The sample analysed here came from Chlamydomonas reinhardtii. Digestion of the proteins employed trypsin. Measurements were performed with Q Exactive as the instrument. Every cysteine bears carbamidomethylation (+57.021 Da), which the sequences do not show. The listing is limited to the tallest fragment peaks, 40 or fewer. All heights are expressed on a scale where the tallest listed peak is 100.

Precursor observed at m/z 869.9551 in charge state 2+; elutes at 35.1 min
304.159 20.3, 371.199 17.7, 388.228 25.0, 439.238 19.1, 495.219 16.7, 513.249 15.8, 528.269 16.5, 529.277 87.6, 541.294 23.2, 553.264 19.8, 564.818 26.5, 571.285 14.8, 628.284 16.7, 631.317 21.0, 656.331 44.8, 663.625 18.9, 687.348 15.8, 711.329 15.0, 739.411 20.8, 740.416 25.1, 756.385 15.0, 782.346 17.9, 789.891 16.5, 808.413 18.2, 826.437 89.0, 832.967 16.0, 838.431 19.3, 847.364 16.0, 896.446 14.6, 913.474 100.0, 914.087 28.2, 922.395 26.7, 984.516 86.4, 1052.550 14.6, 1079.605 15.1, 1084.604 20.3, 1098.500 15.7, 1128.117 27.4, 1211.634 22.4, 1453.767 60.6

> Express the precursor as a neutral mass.
Result 1737.896 Da; calc: (m/z − 1.00728) × 2.

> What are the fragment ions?
304.159,y2 +ER
529.277,y5 +PGA
739.411,y7 +PL
984.516,y10 +ASS
1211.634,y12 +QV
1453.767,y14 +LE
528.269,b5
656.331,b6 +Q
826.437,b8 +VA
913.474,b9 +S
808.413,b8-H2O
896.446,b9-NH3

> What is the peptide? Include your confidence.
VDALEQVASSPLPGAER
Confidence: firm

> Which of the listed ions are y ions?
y2, y5, y7, y10, y12 and y14.

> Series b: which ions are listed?
b5, b6, b8 and b9.

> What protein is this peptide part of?
Flagellar WD repeat-containing protein Pf20 (PF20, P93107), residues 219 to 235 (other genes whose proteins hold it: 1).

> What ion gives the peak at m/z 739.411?
The peak at m/z 739.411 comes from y7, that is, the last 7 residues (PLPGAER), charge 1+.